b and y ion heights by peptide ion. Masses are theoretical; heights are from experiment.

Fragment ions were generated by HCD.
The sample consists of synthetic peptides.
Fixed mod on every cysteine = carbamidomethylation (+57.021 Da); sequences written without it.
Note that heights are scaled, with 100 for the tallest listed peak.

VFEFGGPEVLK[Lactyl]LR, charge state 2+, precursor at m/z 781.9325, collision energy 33
175.119	13	y1
247.144	51	b2
288.203	9	y2
376.187	22	b3
463.787	11	y7++
488.319	14	y3
492.298	2	y8++
594.343	3	y10++
601.403	25	y4
700.472	17	y5
829.514	7	y6
926.567	48	y7
983.588	46	y8
1040.610	100	y9
1187.678	69	y10
1316.721	42	y11
1463.789	3	y12

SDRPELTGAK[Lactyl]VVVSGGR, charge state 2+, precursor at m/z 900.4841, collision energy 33
175.119	24	y1
203.066	5	b2
232.140	3	y2
289.162	6	y3
359.167	64	b3
376.194	12	y4
475.262	8	y5
564.288	5	b10++
574.331	7	y6
585.263	17	b5
613.822	6	b11++
673.399	7	y7
698.347	3	b6
721.404	7	y14++
799.394	4	b7
799.455	100	y15++
873.515	7	y8
927.453	6	b9
1001.574	18	y10
1102.621	20	y11
1127.569	13	b10
1215.706	20	y12
1226.638	14	b11
1325.706	10	b12
1344.748	5	y13
1424.774	11	b13
1441.801	62	y14
1511.806	3	b14
1625.849	5	b16

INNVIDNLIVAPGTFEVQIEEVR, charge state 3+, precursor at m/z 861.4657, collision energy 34
175.119	46	y1
228.134	28	b2
274.187	19	y2
342.177	14	b3
403.230	19	y3
441.246	19	b4
532.273	16	y4
554.330	8	b5
645.357	17	y5
702.362	35	y12++
773.415	31	y6
783.400	27	b7
872.484	48	y7
896.484	45	b8
1001.526	38	y8
1148.595	31	y9
1249.642	12	y10
1306.664	20	y11
1403.717	100	y12
1474.754	23	y13
1573.822	10	y14

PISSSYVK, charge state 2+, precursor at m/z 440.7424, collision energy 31
147.113	35	y1
211.144	32	b2
246.181	15	y2
292.158	1	y5++
298.176	4	b3
385.208	1	b4
392.216	3	y7++
409.245	3	y3
472.240	4	b5
496.277	12	y4
583.309	11	y5
635.304	5	b6
670.341	100	y6
734.372	1	b7
783.425	48	y7

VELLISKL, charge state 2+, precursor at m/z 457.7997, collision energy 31
132.102	1	y1
229.118	73	b2
260.197	25	y2
342.202	25	b3
343.744	3	y6++
347.229	1	y3
455.286	6	b4
460.313	75	y4
568.370	1	b5
573.397	61	y5
655.403	2	b6
686.481	100	y6
783.497	5	b7

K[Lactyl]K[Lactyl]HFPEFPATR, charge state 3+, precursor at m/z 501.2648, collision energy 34
175.119	32	y1
201.123	6	b2++
222.632	21	y4++
276.167	5	y2
343.187	5	b4++
347.204	22	y3
401.239	10	b2
409.214	5	y7++
444.257	100	y4
456.235	9	b6++
538.298	42	b3
591.325	28	y5
685.367	31	b4
720.367	11	y6
817.420	14	y7
911.462	17	b6